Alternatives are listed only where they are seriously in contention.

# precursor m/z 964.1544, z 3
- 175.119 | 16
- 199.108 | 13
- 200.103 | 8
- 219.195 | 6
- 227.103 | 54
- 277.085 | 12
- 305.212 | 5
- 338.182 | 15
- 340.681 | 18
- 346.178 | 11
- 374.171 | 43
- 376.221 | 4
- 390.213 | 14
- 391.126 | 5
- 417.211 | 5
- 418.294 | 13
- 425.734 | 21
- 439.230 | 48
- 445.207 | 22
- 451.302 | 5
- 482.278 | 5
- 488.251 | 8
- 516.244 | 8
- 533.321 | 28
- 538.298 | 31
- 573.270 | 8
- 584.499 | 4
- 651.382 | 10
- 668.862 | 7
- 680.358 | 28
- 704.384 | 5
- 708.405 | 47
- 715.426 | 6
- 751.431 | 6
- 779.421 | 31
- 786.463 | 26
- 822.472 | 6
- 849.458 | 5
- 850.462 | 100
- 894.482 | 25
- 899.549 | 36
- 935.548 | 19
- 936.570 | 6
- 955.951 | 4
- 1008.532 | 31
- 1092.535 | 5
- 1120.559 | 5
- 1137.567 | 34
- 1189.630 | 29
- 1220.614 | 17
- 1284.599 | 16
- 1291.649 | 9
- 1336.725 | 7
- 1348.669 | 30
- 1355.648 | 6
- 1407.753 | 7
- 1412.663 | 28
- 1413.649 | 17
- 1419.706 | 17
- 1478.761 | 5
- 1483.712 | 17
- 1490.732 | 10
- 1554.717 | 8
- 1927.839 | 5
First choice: [iTRAQ8plex]-LDM[Oxidation]VAIPEFAAGAM[Oxidation]ENWGLVTYR
Est. probability: 0.99
Molecular formula: C123[13C]7H200N31[15N]O38S2 | Calculated monoisotopic mass: 2889.4348 Da | Share of listed intensity explained: 83% | Bonds covered: 20 of 22 | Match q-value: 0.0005 | Source protein: Aminopeptidase (PHATRDRAFT_29758, B7G824) | Position in protein: 276-298 | Observed mass: 2889.441 Da
Explained peaks:
- 175.119 | 16 <y1>
- 199.108 | 13 <int. PE-CO>
- 200.103 | 8 <int. AAG>
- 219.195 | 6 <none>
- 227.103 | 54 <int. PE>
- 277.085 | 12 <int. M[Oxidation]E>
- 305.212 | 5 <tag ion>
- 338.182 | 15 <y2>
- 340.681 | 18 <none>
- 346.178 | 11 <none>
- 374.171 | 43 <int. PEF>
- 376.221 | 4 <none>
- 390.213 | 14 <none>
- 391.126 | 5 <int. M[Oxidation]EN>
- 417.211 | 5 <none>
- 418.294 | 13 <b1>
- 425.734 | 21 <none>
- 439.230 | 48 <y3>
- 445.207 | 22 <int. PEFA>
- 451.302 | 5 <none>
- 482.278 | 5 <none>
- 488.251 | 8 <none>
- 516.244 | 8 <int. PEFAA>
- 533.321 | 28 <b2>
- 538.298 | 31 <y4>
- 573.270 | 8 <int. PEFAAG>
- 584.499 | 4 <none>
- 651.382 | 10 <y5>
- 668.862 | 7 <none>
- 680.358 | 28 <b3>
- 704.384 | 5 <none>
- 708.405 | 47 <y6>
- 715.426 | 6 <b4-CH4SO>
- 751.431 | 6 <a4>
- 779.421 | 31 <b4>
- 786.463 | 26 <b5-CH4SO>
- 822.472 | 6 <a5>
- 849.458 | 5 <none>
- 850.462 | 100 <b5>
- 894.482 | 25 <y7>
- 899.549 | 36 <b6-CH4SO>
- 935.548 | 19 <none>
- 936.570 | 6 <none>
- 955.951 | 4 <y17-NH3^2>
- 1008.532 | 31 <y8>
- 1092.535 | 5 <none>
- 1120.559 | 5 <y9-NH3>
- 1137.567 | 34 <y9>
- 1189.630 | 29 <b8>
- 1220.614 | 17 <none>
- 1284.599 | 16 <y10>
- 1291.649 | 9 <y11-CH4SO>
- 1336.725 | 7 <b9>
- 1348.669 | 30 <y12-CH4SO>
- 1355.648 | 6 <y11>
- 1407.753 | 7 <b10>
- 1412.663 | 28 <y12>
- 1413.649 | 17 <none>
- 1419.706 | 17 <y13-CH4SO>
- 1478.761 | 5 <b11>
- 1483.712 | 17 <y13>
- 1490.732 | 10 <y14-CH4SO>
- 1554.717 | 8 <y14>
- 1927.839 | 5 <none>

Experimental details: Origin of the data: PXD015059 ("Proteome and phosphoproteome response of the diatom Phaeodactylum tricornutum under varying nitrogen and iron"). Taxon: Phaeodactylum tricornutum. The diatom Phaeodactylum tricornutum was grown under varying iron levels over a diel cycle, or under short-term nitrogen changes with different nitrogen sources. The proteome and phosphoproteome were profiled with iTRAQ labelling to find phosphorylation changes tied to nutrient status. Experimental condition: material: cells. The protein sample was treated with trypsin for digestion. The instrument used was LTQ Orbitrap Velos.